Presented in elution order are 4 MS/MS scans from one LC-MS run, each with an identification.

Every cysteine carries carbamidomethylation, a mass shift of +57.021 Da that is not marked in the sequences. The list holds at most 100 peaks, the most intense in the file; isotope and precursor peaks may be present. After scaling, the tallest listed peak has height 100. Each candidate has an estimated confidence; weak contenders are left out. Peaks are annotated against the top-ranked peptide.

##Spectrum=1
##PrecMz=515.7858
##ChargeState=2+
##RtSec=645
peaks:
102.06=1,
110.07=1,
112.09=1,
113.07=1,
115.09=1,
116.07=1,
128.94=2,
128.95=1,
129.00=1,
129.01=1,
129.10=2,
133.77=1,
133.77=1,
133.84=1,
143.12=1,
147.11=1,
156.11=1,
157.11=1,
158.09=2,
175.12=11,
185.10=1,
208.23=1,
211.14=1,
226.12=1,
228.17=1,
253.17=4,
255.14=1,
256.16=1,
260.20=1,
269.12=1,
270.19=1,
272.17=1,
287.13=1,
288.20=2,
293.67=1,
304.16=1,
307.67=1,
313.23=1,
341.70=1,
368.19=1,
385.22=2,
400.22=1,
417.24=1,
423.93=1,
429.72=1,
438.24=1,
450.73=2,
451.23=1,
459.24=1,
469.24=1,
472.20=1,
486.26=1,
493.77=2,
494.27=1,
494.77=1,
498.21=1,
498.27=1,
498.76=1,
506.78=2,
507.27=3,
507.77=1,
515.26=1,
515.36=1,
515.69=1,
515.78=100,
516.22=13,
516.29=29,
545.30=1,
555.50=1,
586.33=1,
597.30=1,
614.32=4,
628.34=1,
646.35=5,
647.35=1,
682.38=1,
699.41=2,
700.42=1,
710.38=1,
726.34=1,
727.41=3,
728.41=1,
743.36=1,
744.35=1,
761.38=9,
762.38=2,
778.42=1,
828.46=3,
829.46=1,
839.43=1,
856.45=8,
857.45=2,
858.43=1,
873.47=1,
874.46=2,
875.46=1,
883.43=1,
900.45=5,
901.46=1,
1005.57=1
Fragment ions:
175.12,y1
304.16,y2
417.24,y3
545.30,y4
646.35,y5
761.38,y6
459.24,y7²⁺
270.19,b2
385.22,b3
486.26,b4
614.32,b5
307.67,b5²⁺
727.41,b6
856.45,b7
157.11,y1-H2O
158.09,y1-NH3
287.13,y2-NH3
400.22,y3-NH3
628.34,y5-H2O
743.36,y6-H2O
744.35,y6-NH3
900.45,y7-NH3
450.73,y7-NH3²⁺
253.17,b2-NH3
368.19,b3-NH3
469.24,b4-NH3
597.30,b5-NH3
710.38,b6-NH3
839.43,b7-NH3
586.33,a5
699.41,a6
828.46,a7
506.78,prec-H2O²⁺
507.27,prec-NH3²⁺
515.78,prec²⁺
102.06,imm. E
112.09,imm. R-NH3
451.23,y7-NH3²⁺+i
507.77,prec-NH3²⁺+i
516.29,prec²⁺+i
647.35,y5+i
700.42,a6+i
728.41,b6+i
762.38,y6+i
829.46,a7+i
857.45,b7+i
901.46,y7-NH3+i
Proposed peptides:
#1 IRDTQLER | 99%
Observed mass: 1029.557 Da

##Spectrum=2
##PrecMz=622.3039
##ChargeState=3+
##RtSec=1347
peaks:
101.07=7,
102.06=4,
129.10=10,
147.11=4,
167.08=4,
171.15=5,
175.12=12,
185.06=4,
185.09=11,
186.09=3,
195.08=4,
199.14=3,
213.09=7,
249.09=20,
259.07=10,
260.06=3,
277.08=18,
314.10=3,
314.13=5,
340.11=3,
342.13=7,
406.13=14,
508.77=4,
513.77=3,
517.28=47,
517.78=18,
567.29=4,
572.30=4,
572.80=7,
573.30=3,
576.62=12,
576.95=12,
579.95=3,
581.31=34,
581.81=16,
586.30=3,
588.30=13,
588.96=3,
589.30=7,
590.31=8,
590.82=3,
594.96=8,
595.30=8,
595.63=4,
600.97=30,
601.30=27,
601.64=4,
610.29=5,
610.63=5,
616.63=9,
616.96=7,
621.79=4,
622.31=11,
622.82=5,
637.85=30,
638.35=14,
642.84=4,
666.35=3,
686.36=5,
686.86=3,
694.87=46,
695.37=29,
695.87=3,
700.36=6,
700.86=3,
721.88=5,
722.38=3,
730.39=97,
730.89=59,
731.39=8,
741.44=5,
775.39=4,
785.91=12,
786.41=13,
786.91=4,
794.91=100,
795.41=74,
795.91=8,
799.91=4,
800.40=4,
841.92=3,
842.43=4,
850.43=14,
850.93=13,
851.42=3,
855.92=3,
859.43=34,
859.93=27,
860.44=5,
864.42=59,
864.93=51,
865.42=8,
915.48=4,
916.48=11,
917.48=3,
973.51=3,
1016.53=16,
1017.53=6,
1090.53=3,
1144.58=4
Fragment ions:
175.12,y1
567.29,y4
666.35,y5
517.28,y8²⁺
581.31,y9²⁺
637.85,y10²⁺
694.87,y11²⁺
730.39,y12²⁺
794.91,y13²⁺
859.43,y14²⁺
277.08,b2
406.13,b3
1016.53,y8-NH3
508.77,y8-NH3²⁺
1144.58,y9-NH3
572.30,y9-H2O²⁺
572.80,y9-NH3²⁺
686.36,y11-NH3²⁺
721.88,y12-NH3²⁺
785.91,y13-H2O²⁺
850.43,y14-H2O²⁺
213.09,b2-CH4SO
259.07,b2-H2O
342.13,b3-CH4SO
249.09,a2
600.97,prec-CH4SO³⁺
616.63,prec-NH3³⁺
186.09,internal-AN
101.07,imm. Q
102.06,imm. E
517.78,y8²⁺+i
573.30,y9-NH3²⁺+i
581.81,y9²⁺+i
601.30,prec-CH4SO³⁺+i
601.64,prec-CH4SO³⁺+2i
616.96,prec-NH3³⁺+i
638.35,y10²⁺+i
686.86,y11-NH3²⁺+i
695.37,y11²⁺+i
695.87,y11²⁺+2i
722.38,y12-NH3²⁺+i
730.89,y12²⁺+i
731.39,y12²⁺+2i
786.41,y13-H2O²⁺+i
786.91,y13-H2O²⁺+2i
795.41,y13²⁺+i
795.91,y13²⁺+2i
850.93,y14-H2O²⁺+i
859.93,y14²⁺+i
860.44,y14²⁺+2i
1017.53,y8-NH3+i
Proposed peptides:
#1 M(+15.99)EEANIQPNRVTYQR | 99%
Taxon: Homo sapiens | Observed mass: 1863.890 Da

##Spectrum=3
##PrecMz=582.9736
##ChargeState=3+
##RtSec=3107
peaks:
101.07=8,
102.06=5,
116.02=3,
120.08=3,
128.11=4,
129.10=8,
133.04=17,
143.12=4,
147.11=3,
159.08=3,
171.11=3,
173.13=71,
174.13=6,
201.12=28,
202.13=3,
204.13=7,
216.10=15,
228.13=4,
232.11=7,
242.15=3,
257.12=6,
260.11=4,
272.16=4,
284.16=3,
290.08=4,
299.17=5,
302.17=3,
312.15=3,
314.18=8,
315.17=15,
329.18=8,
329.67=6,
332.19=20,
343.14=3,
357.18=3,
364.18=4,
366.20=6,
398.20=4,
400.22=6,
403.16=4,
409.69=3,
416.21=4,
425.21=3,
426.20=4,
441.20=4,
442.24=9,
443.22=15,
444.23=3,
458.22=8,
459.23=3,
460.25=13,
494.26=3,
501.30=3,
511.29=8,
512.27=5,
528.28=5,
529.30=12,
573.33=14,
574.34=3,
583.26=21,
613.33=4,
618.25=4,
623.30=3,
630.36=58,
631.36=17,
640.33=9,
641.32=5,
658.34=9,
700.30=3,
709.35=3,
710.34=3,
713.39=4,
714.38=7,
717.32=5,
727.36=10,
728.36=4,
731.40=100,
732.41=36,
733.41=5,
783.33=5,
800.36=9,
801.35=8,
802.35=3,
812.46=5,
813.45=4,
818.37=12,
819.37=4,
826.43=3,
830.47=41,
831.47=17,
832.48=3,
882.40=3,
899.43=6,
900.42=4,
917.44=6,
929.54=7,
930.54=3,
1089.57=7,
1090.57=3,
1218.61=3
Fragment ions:
147.11,y1
204.13,y2
332.19,y3
460.25,y4
573.33,y5
630.36,y6
731.40,y7
366.20,y7²⁺
830.47,y8
929.54,y9
1089.57,y10
1218.61,y11
201.12,b2
302.17,b3
416.21,b4
529.30,b5
658.34,b6
818.37,b7
917.44,b8
129.10,y1-H2O
314.18,y3-H2O
315.17,y3-NH3
442.24,y4-H2O
443.22,y4-NH3
613.33,y6-NH3
713.39,y7-H2O
714.38,y7-NH3
812.46,y8-H2O
284.16,b3-H2O
398.20,b4-H2O
511.29,b5-H2O
512.27,b5-NH3
640.33,b6-H2O
641.32,b6-NH3
800.36,b7-H2O
801.35,b7-NH3
899.43,b8-H2O
173.13,a2
501.30,a5
143.12,internal-GL-CO
159.08,internal-TG
171.11,internal-GL
216.10,internal-TN
228.13,internal-NL
232.11,internal-CV-CO
242.15,internal-LQ
257.12,internal-QQ
260.11,internal-CV
272.16,internal-TGL
290.08,internal-EC
299.17,internal-GLQ
329.18,internal-TNL
357.18,internal-NLE
400.22,internal-TGLQ
403.16,internal-LEC
458.22,internal-TNLE
101.07,imm. Q
102.06,imm. E
133.04,imm. C(cam)
174.13,a2+i
202.13,b2+i
444.23,y4-NH3+i
459.23,internal-TNLE+i
574.34,y5+i
631.36,y6+i
732.41,y7+i
733.41,y7+2i
802.35,b7-NH3+i
819.37,b7+i
831.47,y8+i
832.48,y8+2i
900.42,b8-H2O+i
930.54,y9+i
1090.57,y10+i
Proposed peptides:
#1 TVTNLECVVTGLQQGK | 99%
Taxon: Homo sapiens | Observed mass: 1745.899 Da

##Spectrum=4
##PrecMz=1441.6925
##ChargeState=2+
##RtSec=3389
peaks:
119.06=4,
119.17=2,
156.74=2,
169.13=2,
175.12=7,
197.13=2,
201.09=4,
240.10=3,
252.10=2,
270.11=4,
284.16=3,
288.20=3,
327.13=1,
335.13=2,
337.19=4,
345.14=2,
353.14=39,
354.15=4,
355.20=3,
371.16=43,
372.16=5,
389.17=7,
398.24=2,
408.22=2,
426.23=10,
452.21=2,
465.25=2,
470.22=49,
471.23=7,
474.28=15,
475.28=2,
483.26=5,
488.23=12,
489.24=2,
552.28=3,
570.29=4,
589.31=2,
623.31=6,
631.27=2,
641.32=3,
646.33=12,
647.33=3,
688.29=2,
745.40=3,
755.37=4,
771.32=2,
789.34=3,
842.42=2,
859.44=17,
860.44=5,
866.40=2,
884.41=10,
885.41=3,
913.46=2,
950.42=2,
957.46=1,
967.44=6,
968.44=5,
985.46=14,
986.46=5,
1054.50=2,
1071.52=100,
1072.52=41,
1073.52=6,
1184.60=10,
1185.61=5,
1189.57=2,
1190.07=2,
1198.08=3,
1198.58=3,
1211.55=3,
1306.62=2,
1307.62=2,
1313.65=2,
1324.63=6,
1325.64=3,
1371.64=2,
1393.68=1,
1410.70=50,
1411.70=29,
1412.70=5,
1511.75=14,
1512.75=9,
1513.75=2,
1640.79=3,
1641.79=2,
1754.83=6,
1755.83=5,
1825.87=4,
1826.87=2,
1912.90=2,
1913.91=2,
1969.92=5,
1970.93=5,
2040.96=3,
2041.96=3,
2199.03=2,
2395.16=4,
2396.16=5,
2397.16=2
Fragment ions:
175.12,y1
288.20,y2
474.28,y3
589.31,y4
646.33,y5
745.40,y6
859.44,y7
1071.52,y9
1184.60,y10
1313.65,y11
1410.70,y12
1511.75,y13
1640.79,y14
1754.83,y15
1825.87,y16
1912.90,y17
1969.92,y18
985.46,y18²⁺
2040.96,y19
2199.03,y21
2395.16,y23
1198.08,y23²⁺
201.09,b2
389.17,b4
488.23,b5
842.42,b9
913.46,b10
1371.64,b15
1054.50,y9-NH3
1393.68,y12-NH3
270.11,b3-H2O
371.16,b4-H2O
470.22,b5-H2O
169.13,internal-VP-CO
197.13,internal-VP
284.16,internal-PVS
327.13,internal-PDN
345.14,internal-NET
355.20,internal-PVSA
426.23,internal-PVSAA
483.26,internal-PVSAAG
372.16,b4-H2O+i
471.23,b5-H2O+i
475.28,y3+i
489.24,b5+i
647.33,y5+i
860.44,y7+i
1072.52,y9+i
1073.52,y9+2i
1185.61,y10+i
1198.58,y23²⁺+i
1411.70,y12+i
1412.70,y12+2i
1512.75,y13+i
1513.75,y13+2i
1641.79,y14+i
1755.83,y15+i
1826.87,y16+i
1913.91,y17+i
1970.93,y18+i
2041.96,y19+i
2396.16,y23+i
2397.16,y23+2i
Proposed peptides:
#1 (+42.01)-ASSTVPVSAAGSANETPEIPDNVGDWLR | 99%
Taxon: Homo sapiens | Observed mass: 2881.370 Da

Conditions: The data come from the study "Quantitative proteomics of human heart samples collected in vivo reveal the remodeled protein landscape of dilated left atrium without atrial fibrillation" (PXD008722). The origin of the sample is Homo sapiens. The sample: material: right atrium biopsy; clinical group: mitral valve regurgitation; fraction: 2. The protease used was trypsin. The mass spectrometer used was Q Exactive, with HCD as the fragmentation method.